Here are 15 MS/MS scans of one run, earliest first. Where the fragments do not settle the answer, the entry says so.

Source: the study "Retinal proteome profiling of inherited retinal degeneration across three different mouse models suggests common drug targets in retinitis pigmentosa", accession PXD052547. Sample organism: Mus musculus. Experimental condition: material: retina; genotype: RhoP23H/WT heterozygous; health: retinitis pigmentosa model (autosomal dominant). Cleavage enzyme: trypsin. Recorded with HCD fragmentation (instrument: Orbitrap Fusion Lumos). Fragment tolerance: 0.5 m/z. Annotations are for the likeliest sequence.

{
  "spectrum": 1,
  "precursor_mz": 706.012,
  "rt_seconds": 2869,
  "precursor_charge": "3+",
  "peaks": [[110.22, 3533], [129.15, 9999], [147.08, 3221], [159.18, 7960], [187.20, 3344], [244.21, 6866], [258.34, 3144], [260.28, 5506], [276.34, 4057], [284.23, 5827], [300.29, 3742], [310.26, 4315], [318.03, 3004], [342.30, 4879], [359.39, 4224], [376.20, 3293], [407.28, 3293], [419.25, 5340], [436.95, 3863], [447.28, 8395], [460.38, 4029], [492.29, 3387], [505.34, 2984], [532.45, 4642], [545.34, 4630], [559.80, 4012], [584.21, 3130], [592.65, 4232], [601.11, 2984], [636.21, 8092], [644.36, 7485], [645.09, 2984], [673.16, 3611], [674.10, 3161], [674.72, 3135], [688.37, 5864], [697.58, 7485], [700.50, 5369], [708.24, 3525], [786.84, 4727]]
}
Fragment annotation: 110.22 (H immonium), 159.18 (a2), 187.20 (b2), 376.20 (y4), 505.34 (y5), 545.34 (b5), 636.21 (y6), 786.84 (y15^2+)
Rank 1: SVDKDPMLLSGTHVMEGSGR
P(correct): 50%
Close rivals: MSGIGN[Deamidated]KRAAGEPGTSMPPEK, 10%

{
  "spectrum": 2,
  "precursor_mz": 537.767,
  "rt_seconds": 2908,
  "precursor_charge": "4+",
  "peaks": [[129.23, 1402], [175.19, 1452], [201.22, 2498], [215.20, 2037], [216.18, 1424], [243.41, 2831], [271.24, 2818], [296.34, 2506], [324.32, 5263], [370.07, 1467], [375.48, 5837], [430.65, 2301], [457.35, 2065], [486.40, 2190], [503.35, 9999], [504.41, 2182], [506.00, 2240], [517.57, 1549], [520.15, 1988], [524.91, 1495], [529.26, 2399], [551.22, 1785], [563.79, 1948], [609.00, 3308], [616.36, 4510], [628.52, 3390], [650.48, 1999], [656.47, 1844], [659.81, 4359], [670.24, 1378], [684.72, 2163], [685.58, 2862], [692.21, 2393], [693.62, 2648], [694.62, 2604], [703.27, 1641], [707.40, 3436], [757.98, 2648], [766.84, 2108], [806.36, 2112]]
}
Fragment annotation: 175.19 (y1), 271.24 (y2-17), 296.34 (a2), 324.32 (b2), 375.48 (y3), 486.40 (y4-17), 503.35 (y4), 504.41 (y4 M+1), 609.00 (b10^2+), 616.36 (y5), 650.48 (b11-18^2+), 703.27 (b12^2+), 757.98 (b13-18^2+), 766.84 (b13^2+)
Rank 1: HWPEWGSHAQTSQIQSIR
P(correct): 90%
Close rivals: nothing close

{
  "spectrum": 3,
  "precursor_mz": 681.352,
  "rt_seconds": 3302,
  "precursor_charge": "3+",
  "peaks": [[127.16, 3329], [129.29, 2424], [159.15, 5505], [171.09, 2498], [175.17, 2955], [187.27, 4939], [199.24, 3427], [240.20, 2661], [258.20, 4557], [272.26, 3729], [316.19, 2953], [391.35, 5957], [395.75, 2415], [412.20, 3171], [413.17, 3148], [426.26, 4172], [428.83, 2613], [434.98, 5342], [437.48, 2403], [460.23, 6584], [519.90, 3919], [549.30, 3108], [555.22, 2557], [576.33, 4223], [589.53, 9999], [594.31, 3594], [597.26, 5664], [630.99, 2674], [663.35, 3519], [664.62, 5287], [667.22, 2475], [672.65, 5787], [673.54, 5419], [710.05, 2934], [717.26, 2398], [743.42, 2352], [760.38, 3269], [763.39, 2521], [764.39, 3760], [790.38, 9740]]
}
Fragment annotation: 175.17 (y1), 391.35 (b7^2+), 434.98 (b8^2+), 437.48 (y7^2+), 460.23 (y4), 589.53 (y5), 597.26 (b5), 667.22 (y12^2+), 743.42 (y6-17), 760.38 (y6), 763.39 (b7-18)
Rank 1: HEDTNLASSTIIK[Carbamyl]EGIDR
P(correct): 90%
Close rivals: nothing close
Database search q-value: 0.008

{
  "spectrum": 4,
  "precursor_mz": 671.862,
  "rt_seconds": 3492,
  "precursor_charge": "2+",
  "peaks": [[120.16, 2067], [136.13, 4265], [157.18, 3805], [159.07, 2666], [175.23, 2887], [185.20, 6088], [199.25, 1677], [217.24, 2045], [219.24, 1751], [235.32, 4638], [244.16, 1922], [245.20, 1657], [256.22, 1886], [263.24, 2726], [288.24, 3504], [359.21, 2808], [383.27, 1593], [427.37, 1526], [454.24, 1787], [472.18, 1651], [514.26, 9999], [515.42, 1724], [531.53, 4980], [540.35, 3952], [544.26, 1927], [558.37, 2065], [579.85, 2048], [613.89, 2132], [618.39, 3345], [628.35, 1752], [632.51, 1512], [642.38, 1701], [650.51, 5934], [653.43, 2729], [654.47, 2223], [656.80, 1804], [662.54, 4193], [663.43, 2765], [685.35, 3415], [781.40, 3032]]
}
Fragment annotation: 157.18 (a2), 159.07 (W immonium), 175.23 (y1), 185.20 (b2), 256.22 (b3), 288.24 (y2), 454.24 (b5-18), 472.18 (b5), 514.26 (y4), 515.42 (y4 M+1), 544.26 (y8^2+), 579.85 (y9^2+), 662.54 (precursor-18^2+), 685.35 (y5)
Rank 1: ALASEWK[Carbamyl]PEIR
P(correct): 85%
Close rivals: nothing close
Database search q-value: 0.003

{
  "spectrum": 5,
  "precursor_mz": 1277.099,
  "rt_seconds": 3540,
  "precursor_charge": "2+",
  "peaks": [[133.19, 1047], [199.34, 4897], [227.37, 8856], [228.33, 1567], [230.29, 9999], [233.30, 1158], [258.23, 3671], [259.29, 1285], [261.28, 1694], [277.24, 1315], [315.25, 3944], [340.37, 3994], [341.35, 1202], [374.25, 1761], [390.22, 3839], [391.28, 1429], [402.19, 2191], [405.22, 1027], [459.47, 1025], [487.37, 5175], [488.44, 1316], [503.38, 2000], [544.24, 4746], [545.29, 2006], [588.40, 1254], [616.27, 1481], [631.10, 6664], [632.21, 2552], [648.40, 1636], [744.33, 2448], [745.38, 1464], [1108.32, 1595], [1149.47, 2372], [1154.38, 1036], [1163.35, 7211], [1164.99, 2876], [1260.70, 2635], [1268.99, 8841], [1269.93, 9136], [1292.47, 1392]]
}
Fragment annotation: 133.19 (y1), 199.34 (a2), 227.37 (b2), 230.29 (y2), 340.37 (b3), 390.22 (y3), 391.28 (y3 M+1), 459.47 (a4), 487.37 (b4 or y4), 544.24 (y5), 545.29 (y5 M+1), 588.40 (a5), 616.27 (b5), 631.10 (y6), 632.21 (y6 M+1), 744.33 (y7), 745.38 (y7 M+1), 1268.99 (precursor-17^2+)
Rank 1: IIIFEQENFQGHSHELSGPC[Carbamidomethyl]PN
P(correct): 90%
Close rivals: nothing close
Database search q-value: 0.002

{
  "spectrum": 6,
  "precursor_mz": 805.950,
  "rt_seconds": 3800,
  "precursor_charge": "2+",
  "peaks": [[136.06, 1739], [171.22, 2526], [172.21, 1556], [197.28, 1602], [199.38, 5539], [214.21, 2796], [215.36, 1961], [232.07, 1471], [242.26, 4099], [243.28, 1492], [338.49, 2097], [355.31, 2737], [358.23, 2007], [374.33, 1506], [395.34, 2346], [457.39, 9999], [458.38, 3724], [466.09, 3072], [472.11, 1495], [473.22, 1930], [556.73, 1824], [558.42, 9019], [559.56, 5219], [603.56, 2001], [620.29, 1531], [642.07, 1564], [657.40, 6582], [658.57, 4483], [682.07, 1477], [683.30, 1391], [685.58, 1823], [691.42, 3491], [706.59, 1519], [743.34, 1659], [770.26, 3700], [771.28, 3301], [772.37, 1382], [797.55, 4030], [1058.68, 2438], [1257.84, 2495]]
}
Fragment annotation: 171.22 (a2), 199.38 (b2), 214.21 (y2-18), 232.07 (y2), 457.39 (y5), 458.38 (y5 M+1), 558.42 (y6), 657.40 (y7), 706.59 (y14^2+), 770.26 (y8)
Rank 1: VVLEDGNLLVTPGAGR with an M+1 precursor
P(correct): 75%
Close rivals: nothing close

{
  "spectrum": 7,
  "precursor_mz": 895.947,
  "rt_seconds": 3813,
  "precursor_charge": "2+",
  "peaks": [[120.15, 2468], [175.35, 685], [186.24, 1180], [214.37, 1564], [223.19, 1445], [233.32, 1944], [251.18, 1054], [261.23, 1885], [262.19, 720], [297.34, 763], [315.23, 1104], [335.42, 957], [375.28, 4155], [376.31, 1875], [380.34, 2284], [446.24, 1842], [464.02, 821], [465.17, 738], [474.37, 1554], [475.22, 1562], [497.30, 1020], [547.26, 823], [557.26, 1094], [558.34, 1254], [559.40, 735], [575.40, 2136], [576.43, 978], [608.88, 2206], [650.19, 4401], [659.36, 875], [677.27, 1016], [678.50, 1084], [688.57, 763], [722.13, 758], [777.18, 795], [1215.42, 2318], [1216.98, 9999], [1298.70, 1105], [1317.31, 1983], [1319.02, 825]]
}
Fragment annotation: 175.35 (y1), 233.32 (a2), 261.23 (b2), 375.28 (b3), 446.24 (y3-18), 474.37 (b4), 557.26 (b5-18), 558.34 (b5-17), 575.40 (b5), 576.43 (b5 M+1), 608.88 (y10^2+), 659.36 (y5-18 or y11^2+), 677.27 (y5)
Rank 1: FLNVTPN[Deamidated]VEVNVEC[Carbamidomethyl]R
P(correct): 45%
Close rivals: FLNVTPNVEVN[Deamidated]VEC[Carbamidomethyl]R, 40%
Too few site-determining ions to place the modification firmly.

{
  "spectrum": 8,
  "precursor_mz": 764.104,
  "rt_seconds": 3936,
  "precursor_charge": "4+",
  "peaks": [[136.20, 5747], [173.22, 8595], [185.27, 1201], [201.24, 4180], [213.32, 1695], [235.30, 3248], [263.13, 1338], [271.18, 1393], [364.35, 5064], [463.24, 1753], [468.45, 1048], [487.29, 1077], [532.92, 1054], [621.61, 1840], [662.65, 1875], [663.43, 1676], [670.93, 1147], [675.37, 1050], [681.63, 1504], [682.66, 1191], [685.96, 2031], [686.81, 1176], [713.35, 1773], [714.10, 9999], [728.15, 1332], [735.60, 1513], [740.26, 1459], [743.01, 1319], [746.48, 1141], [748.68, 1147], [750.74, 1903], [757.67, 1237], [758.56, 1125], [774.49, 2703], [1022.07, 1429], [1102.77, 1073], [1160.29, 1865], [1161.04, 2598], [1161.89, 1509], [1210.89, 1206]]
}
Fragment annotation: 136.20 (Y immonium), 173.22 (a2), 201.24 (b2), 364.35 (b3), 463.24 (b4), 675.37 (y6-18), 743.01 (y13^2+), 774.49 (y21^3+), 1022.07 (y19^2+), 1161.04 (y21^2+), 1210.89 (y22^2+)
Rank 1: SIYVGNVDYGATAEELEAHFHGC[Carbamidomethyl]GSVN[Deamidated]R
P(correct): 75%
Close rivals: SIYVGNVDYGATAEELEAHFHGC[Carbamidomethyl]GSVNR with an M+1 precursor, 5%
Either deamidation, or the instrument picked a heavier isotope.

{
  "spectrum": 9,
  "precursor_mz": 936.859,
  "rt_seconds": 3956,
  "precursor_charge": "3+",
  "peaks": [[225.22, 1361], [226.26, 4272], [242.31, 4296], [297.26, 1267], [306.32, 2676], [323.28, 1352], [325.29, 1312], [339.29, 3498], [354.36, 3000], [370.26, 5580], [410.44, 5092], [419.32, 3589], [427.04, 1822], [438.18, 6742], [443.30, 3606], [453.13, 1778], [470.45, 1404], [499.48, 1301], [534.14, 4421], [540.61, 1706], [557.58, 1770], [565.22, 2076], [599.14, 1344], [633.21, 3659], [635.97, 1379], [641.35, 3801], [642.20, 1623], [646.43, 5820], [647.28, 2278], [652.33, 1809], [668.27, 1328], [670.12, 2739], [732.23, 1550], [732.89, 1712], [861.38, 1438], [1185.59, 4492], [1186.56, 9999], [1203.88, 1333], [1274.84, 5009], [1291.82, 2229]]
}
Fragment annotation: none made
Rank 1: not identified

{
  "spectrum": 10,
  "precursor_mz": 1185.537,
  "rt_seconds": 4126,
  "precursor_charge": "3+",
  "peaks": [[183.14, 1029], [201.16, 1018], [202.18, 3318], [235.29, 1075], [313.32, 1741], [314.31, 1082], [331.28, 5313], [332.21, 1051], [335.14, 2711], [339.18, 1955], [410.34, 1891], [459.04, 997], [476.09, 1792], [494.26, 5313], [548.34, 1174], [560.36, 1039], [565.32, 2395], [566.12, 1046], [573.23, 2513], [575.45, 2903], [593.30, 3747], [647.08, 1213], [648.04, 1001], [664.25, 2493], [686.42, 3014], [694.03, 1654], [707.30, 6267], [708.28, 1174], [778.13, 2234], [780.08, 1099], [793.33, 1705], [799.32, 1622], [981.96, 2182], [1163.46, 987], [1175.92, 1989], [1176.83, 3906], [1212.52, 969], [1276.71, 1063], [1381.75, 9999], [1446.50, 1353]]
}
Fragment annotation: 202.18 (b2), 331.28 (b3), 335.14 (y2), 494.26 (b4), 565.32 (a5), 593.30 (b5), 664.25 (b6), 707.30 (y5), 708.28 (y5 M+1), 793.33 (b7), 1176.83 (y20^2+), 1212.52 (y21^2+), 1276.71 (y22^2+), 1381.75 (y24^2+), 1446.50 (y25^2+)
Rank 1: NSEYVAEPIQAYIIPSGDAHQ[Deamidated]SEYIAPC[Carbamidomethyl]DC[Carbamidomethyl]R
P(correct): 25%
Close rivals: NSEYVAEPIQ[Deamidated]AYIIPSGDAHQSEYIAPC[Carbamidomethyl]DC[Carbamidomethyl]R, 15%
Too few site-determining ions to place the modification firmly.

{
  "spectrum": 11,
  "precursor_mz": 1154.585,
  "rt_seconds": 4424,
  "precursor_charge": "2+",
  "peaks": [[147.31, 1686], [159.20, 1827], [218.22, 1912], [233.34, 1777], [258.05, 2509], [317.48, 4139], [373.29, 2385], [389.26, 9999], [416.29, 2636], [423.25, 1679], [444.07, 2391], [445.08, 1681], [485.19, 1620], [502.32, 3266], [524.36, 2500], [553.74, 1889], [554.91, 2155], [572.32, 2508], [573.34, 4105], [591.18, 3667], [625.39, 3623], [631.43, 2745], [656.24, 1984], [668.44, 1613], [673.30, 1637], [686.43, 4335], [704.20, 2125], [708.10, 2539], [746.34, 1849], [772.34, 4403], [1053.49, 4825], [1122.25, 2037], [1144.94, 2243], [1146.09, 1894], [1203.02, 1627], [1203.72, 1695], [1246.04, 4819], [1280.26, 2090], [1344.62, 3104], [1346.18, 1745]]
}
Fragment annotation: 147.31 (y1), 218.22 (y2), 317.48 (y3), 416.29 (y4), 573.34 (b5-18), 591.18 (b5), 631.43 (y6), 686.43 (b6-18), 704.20 (b6), 746.34 (y7), 1053.49 (y20^2+), 1203.72 (y12)
Rank 1: TTPYQIAC[Carbamidomethyl]GISQ[Deamidated]GLADNTVVAK
P(correct): 60%
Close rivals: TTPYQIAC[Carbamidomethyl]GISQGLADNTVVAK with an M+1 precursor, 20%
Either deamidation, or the instrument picked a heavier isotope.

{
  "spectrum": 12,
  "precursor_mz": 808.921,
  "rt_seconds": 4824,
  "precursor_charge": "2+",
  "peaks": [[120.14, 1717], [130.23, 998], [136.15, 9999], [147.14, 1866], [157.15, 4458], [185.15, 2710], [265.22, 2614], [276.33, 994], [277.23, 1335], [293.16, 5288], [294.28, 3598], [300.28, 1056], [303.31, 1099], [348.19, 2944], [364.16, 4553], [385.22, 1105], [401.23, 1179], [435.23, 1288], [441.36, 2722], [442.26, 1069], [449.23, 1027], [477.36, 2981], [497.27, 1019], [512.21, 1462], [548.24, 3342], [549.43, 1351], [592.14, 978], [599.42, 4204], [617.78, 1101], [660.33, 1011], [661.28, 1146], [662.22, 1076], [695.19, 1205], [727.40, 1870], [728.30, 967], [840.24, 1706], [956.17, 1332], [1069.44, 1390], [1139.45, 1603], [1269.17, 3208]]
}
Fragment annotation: 120.14 (F immonium), 130.23 (y1-17), 136.15 (Y immonium), 147.14 (y1), 157.15 (a2), 185.15 (b2), 276.33 (y2-18), 277.23 (y2-17), 348.19 (b3), 441.36 (y3), 442.26 (y3 M+1), 449.23 (a4), 477.36 (b4), 512.21 (y4), 548.24 (b5), 549.43 (b5 M+1), 599.42 (y5), 661.28 (b6), 727.40 (y6), 728.30 (y6 M+1), 840.24 (y7), 1139.45 (y10)
Rank 1: ALYEALDLQSAFFK with an M+1 precursor
P(correct): 75%
Close rivals: ALYEALDLQ[Deamidated]SAFFK, 10%
Either deamidation, or the instrument picked a heavier isotope.

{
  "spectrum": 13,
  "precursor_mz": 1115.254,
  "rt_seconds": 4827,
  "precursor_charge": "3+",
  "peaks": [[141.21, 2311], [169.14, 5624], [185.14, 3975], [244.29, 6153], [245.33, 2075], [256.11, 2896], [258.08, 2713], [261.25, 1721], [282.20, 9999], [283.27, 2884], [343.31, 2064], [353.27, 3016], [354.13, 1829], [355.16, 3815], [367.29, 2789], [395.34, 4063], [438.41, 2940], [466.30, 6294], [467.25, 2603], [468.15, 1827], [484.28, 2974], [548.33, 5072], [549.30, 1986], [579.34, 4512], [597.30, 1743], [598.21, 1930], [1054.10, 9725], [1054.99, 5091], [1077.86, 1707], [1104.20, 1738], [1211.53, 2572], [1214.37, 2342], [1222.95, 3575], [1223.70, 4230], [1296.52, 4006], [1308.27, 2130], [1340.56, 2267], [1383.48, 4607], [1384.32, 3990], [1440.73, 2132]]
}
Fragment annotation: 185.14 (b2), 261.25 (y2), 282.20 (b3), 353.27 (b4), 438.41 (a5), 466.30 (b5), 467.25 (b5 M+1), 548.33 (y5), 549.30 (y5 M+1), 579.34 (b6), 1340.56 (b25^2+)
Rank 1: IAPALISSGISVVEQEKLDNLM[Oxidation]LELDGTENK with an M+1 precursor
P(correct): 60%
Close rivals: IAPALISSGISVVEQEKLDN[Deamidated]LM[Oxidation]LELDGTENK, 15%; IAPALISSGISVVEQ[Deamidated]EKLDNLM[Oxidation]LELDGTENK, 10%

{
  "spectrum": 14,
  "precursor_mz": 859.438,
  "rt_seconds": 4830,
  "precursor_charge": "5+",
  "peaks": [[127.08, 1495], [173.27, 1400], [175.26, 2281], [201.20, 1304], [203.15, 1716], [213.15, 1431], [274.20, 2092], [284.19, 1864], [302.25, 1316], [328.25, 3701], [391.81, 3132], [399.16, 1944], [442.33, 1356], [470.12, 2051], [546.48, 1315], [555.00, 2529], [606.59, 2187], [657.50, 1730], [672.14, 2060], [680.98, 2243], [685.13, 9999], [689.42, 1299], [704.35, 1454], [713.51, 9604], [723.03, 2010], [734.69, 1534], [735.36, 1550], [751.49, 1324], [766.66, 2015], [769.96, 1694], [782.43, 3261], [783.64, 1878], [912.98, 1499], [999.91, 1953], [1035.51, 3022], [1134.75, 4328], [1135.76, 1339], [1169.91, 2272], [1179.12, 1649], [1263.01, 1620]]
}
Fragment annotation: 173.27 (b4^2+), 175.26 (y1), 203.15 (b2), 213.15 (y3^2+), 274.20 (b3), 391.81 (y6^2+), 442.33 (y7^2+), 555.00 (y10^2+), 672.14 (b13^2+), 685.13 (y5), 766.66 (y14^2+), 782.43 (y6), 912.98 (y25^3+), 1169.91 (y21^2+), 1263.01 (y23^2+)
Rank 1: AMAALTDHPYASLTLPDDAASDC[Carbamidomethyl]LFLRPGLPGATPFLLHR with an M+1 precursor
P(correct): 30%
Close rivals: nothing close

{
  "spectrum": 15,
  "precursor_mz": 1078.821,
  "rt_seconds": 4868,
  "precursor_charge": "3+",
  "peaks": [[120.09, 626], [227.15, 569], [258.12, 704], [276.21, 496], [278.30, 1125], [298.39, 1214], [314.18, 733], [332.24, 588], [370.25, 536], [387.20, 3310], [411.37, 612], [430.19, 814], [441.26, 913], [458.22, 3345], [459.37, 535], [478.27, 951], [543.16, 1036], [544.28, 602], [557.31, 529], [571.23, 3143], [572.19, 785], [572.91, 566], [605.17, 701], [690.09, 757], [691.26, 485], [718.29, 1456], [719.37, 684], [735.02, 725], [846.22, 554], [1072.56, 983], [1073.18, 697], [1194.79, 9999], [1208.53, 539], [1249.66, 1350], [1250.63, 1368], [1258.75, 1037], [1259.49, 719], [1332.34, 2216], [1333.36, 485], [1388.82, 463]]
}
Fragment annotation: none made
Rank 1: no peptide assigned